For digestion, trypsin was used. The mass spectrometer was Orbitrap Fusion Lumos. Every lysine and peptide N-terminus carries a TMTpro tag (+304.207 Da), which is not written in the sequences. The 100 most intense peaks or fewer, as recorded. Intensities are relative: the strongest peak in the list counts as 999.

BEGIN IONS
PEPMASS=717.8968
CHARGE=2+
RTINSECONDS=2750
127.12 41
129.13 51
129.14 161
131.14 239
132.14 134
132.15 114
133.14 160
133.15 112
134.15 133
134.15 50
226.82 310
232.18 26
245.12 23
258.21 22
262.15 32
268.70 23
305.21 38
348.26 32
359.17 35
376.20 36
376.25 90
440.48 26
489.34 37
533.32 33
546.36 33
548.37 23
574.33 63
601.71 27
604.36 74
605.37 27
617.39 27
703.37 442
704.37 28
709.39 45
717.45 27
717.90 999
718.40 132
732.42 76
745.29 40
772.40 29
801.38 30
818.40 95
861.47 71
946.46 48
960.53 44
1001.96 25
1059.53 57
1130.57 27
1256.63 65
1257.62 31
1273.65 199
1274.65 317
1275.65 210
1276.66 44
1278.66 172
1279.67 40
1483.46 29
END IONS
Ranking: {"ALGADEVVNSR": "almost certain, 99%"}
Modified residues: only the fixed ones; Molecular formula: C54[13C]7H104N16[15N]2O21; Theoretical neutral mass: 1433.7799 Da; Mass error: -0.6 ppm; Share of listed intensity explained: 67%; Measured neutral mass: 1433.779 Da
Ion assignments:
* 262.15 = y2
* 376.20 = y3
* 574.33 = y5
* 703.37 = y6
* 818.40 = y7
* 946.46 = y9
* 1059.53 = y10
* 376.25 = b1
* 489.34 = b2
* 546.36 = b3
* 617.39 = b4
* 732.42 = b5
* 861.47 = b6
* 960.53 = b7
* 245.12 = y2-NH3
* 359.17 = y3-NH3
* 801.38 = y7-NH3
* 348.26 = a1
* 709.39 = prec-NH3++
* 717.90 = prec++
* 305.21 = whole tag
* 127.12 = reporter
* 129.13 = reporter
* 129.14 = reporter
* 131.14 = reporter
* 132.14 = reporter
* 132.15 = reporter
* 133.14 = reporter
* 133.15 = reporter
* 134.15 = reporter
* 134.15 = reporter
* 704.37 = y6 iso1
* 718.40 = prec++ iso1